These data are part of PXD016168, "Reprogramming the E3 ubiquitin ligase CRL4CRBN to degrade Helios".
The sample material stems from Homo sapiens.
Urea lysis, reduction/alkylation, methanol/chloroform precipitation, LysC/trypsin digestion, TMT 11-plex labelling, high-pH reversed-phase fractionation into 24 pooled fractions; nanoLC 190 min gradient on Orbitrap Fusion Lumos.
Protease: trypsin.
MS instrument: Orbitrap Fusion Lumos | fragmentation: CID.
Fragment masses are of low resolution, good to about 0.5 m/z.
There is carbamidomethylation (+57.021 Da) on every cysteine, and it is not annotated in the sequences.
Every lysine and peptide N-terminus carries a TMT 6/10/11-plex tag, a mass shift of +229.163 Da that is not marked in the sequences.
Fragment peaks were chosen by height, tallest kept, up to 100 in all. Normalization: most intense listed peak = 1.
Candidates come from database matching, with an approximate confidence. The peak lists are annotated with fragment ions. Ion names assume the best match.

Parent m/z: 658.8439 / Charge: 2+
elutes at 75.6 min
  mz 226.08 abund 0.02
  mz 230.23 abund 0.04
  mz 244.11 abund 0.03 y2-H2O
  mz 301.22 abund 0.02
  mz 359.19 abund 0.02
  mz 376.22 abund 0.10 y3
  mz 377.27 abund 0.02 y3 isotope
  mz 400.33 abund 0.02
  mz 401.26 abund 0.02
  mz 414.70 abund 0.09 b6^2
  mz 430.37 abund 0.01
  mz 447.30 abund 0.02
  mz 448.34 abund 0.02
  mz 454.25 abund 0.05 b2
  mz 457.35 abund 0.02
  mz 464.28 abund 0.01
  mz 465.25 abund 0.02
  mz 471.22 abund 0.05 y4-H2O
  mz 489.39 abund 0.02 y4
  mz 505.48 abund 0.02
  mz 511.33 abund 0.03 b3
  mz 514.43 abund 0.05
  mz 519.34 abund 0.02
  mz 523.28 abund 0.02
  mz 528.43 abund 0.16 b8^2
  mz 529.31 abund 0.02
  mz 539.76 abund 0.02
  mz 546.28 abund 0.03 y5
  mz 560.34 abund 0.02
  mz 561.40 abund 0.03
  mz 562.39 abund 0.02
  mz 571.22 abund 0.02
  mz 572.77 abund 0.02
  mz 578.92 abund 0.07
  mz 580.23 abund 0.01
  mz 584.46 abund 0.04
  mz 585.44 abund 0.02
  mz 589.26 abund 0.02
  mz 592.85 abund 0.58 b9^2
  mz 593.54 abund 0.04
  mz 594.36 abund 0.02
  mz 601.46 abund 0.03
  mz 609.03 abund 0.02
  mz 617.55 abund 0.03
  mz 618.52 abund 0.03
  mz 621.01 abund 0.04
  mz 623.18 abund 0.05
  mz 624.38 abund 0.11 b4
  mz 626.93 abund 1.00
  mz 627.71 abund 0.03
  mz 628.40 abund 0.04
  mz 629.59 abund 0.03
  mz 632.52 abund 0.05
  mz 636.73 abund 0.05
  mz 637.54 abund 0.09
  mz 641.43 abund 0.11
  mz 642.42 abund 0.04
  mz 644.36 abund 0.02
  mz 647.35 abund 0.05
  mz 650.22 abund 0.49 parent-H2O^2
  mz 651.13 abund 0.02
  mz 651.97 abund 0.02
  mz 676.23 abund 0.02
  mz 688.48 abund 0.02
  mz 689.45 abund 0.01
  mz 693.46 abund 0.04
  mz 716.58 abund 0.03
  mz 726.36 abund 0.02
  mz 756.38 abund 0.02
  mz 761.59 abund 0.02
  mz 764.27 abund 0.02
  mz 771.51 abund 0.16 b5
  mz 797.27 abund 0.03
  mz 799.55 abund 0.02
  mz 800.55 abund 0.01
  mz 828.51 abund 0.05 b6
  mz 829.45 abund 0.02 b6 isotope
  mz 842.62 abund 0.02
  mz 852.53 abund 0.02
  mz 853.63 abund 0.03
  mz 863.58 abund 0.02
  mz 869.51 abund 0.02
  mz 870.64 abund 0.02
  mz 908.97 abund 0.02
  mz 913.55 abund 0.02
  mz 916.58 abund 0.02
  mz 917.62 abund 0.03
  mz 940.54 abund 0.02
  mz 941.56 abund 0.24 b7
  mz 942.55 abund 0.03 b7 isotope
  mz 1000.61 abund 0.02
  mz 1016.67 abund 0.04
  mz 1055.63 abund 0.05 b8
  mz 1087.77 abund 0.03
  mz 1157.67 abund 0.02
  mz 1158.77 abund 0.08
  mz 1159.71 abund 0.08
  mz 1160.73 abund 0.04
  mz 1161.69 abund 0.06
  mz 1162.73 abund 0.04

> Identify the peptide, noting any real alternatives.
1) SHGLFGLNEN (99%)